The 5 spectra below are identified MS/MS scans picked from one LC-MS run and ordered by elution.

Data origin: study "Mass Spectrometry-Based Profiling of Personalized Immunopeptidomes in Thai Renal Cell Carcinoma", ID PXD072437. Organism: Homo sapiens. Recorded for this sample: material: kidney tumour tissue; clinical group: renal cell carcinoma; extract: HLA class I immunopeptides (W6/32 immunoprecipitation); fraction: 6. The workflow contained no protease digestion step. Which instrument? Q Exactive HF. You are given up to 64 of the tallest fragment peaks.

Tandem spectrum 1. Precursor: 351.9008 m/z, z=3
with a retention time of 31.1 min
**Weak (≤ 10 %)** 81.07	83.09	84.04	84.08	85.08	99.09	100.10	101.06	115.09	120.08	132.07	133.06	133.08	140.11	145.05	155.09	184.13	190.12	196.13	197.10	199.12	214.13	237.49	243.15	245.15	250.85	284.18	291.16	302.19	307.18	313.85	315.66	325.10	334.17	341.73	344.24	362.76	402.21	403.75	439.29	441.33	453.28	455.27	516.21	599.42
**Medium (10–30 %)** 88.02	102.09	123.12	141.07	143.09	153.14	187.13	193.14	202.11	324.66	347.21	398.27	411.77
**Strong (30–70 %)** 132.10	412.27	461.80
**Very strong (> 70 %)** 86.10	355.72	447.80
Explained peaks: 84.04 is imm. Q-17, 86.10 is imm. L/I, 132.10 is y1, 197.10 is b2-17, 214.13 is b2, 347.21 is b6-17^2, 355.72 is b6^2, 403.75 is b7-17^2, 412.27 is b7^2, 453.28 is b8-17^2, 455.27 is b4, 461.80 is b8^2, 599.42 is y5
Rank 1: GRLQVRLVL, secure
PTMs: none
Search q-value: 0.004
Source protein: Chondroitin sulfate proteoglycan 4 (CSPG4, Q6UVK1)
Position in protein: 81-89
Species: Homo sapiens

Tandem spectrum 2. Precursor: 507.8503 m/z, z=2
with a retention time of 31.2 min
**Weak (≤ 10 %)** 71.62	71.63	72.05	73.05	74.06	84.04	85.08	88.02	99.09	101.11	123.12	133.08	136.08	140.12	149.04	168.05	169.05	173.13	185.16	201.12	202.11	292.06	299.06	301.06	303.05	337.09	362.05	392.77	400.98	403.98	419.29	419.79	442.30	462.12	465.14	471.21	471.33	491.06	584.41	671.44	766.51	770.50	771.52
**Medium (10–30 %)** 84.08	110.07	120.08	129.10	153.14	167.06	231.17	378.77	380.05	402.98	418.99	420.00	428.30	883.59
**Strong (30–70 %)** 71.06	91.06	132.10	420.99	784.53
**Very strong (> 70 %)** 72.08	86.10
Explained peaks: 72.08 is imm. V, 74.06 is imm. T, 84.08 is imm. K-17, 86.10 is imm. L/I, 101.11 is a1, 132.10 is y1, 231.17 is y2, 392.77 is b7^2, 442.30 is b8^2, 471.33 is b4, 584.41 is b5, 671.44 is b6, 766.51 is b7-18, 784.53 is b7, 883.59 is b8
Rank 1: KLKTISLVI, probable
PTMs: none
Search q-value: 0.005
Source protein: Plectin (PLEC, Q15149)
Position in protein: 1224-1232
Species: Homo sapiens

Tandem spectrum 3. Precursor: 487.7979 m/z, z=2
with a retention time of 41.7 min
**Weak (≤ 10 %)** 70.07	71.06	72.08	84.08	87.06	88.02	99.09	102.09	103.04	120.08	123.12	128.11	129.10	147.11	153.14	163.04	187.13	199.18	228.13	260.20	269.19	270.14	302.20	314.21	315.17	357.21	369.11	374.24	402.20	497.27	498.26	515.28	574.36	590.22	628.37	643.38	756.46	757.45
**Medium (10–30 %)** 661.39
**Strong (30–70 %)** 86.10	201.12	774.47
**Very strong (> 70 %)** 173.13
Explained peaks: 84.08 is imm. K-17, 86.10 is imm. L/I, 87.06 is imm. N, 129.10 is y1-18, 147.11 is y1, 173.13 is a2, 201.12 is b2, 228.13 is LN internal, 260.20 is y2, 314.21 is b3, 315.17 is SLN internal, 357.21 is y3-17, 374.24 is y3, 402.20 is SSLN internal, 574.36 is y5, 643.38 is y6-18, 661.39 is y6, 756.46 is y7-18, 757.45 is y7-17, 774.47 is y7
Rank 1: SILSSLNLK, probable
PTMs: none
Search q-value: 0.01
Source protein: Nck-associated protein 1-like (NCKAP1L, P55160)
Position in protein: 464-472
Species: Homo sapiens

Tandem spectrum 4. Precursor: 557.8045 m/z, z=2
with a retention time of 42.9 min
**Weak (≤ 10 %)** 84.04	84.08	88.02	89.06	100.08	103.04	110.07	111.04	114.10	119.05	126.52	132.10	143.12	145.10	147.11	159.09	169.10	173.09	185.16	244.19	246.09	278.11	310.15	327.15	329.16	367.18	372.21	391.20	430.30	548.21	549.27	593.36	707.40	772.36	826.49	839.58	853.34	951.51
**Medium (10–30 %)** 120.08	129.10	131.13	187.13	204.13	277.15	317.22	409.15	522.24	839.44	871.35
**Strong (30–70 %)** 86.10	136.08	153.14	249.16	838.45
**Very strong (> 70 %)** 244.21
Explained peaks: 84.08 is imm. K-17, 86.10 is imm. L/I, 129.10 is y1-18, 136.08 is imm. Y, 147.11 is y1, 204.13 is y2, 246.09 is MN internal, 249.16 is a2, 277.15 is b2, 278.11 is NY internal, 317.22 is y3, 391.20 is NYI internal, 409.15 is MNY internal, 430.30 is y4, 522.24 is b4, 593.36 is y5, 707.40 is y6, 838.45 is y7, 951.51 is y8
Rank 1: YIMNYIIGK, secure
PTMs: none
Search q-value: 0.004
Source protein: PAT complex subunit CCDC47 (CCDC47, Q96A33)
Position in protein: 149-157
Species: Homo sapiens

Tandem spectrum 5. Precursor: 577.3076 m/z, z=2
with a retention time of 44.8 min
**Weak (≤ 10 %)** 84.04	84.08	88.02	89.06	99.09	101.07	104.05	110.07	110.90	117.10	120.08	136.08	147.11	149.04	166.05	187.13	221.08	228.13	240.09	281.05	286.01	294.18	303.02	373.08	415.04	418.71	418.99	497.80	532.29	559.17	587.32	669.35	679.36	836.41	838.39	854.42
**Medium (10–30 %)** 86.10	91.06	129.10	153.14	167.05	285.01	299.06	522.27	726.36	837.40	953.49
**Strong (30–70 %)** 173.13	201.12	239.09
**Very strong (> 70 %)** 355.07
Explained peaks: 84.04 is imm. Q-17, 84.08 is imm. K-17, 101.07 is imm. Q, 104.05 is imm. M, 120.08 is imm. F, 129.10 is y1-18, 147.11 is y1, 173.13 is a2, 201.12 is b2, 294.18 is y2, 522.27 is y4, 669.35 is y5, 726.36 is y6, 854.42 is y7, 953.49 is y8
Rank 1: TVVQGFPMFK, secure
PTMs: none
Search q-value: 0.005
Source protein: C-X-C motif chemokine 11 (CXCL11, O14625)
Position in protein: 17-26
Species: Homo sapiens